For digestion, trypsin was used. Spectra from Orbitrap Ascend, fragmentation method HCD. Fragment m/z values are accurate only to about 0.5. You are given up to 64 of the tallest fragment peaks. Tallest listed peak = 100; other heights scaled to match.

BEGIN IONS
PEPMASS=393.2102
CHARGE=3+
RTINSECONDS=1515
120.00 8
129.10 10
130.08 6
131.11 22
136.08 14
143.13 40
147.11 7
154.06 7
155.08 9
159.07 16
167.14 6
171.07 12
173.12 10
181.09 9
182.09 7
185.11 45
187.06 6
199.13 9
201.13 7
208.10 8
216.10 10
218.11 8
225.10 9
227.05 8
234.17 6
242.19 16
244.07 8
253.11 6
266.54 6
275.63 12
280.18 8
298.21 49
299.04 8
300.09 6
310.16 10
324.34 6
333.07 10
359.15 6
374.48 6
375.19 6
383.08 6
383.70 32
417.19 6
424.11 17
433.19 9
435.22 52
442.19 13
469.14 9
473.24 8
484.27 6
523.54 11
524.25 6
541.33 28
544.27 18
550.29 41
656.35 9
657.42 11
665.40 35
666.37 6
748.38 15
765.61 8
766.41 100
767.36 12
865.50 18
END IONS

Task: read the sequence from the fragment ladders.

The uncharged mass of the precursor at m/z 393.2102 (3+) is 1176.609 Da.

With water plus a proton (19.018) as the starting point, the y ladder from the C-terminus reads:
y? 185.11: +166.09 = an unresolved gap
y? 298.21: +113.10 = L/I
y? 435.22: +137.01 = H
y? 550.29: +115.07 = D
y? 665.40: +115.11 = D
y? 766.41: +101.01 = T
y? 865.50: +99.09 = V
Step from the last y ion to MH+: 312.12 = perhaps R + R

These singly charged ions give only part of the sequence: <312.12>VTDDHL<166.09>. Leu and Ile weigh the same, so both are written L.

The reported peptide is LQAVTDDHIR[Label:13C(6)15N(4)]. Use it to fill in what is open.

312.12 = LQA (calculated 312.180)
166.09 = R[Label:13C(6)15N(4)] (calculated 166.109)
The whole peptide comes to 1176.613 Da, against 1176.609 measured.

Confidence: 99%
Peaks accounted for: y6 at 766.41, y3 at 435.22, y2 at 298.21, y1 at 185.11, y4 at 550.29, y5 at 665.40, y6(2+) at 383.70, y7 at 865.50, b2 at 242.19, y6-H2O at 748.38, y6 iso1 at 767.36, y4(2+) at 275.63, y5(2+) at 333.07, b2-NH3 at 225.10, y7(2+) at 433.19, y3(2+) at 218.11, y2-H2O at 280.18, y1-H2O at 167.14, y3-H2O at 417.19, y5 iso1 at 666.37, y5-H2O(2+) at 324.34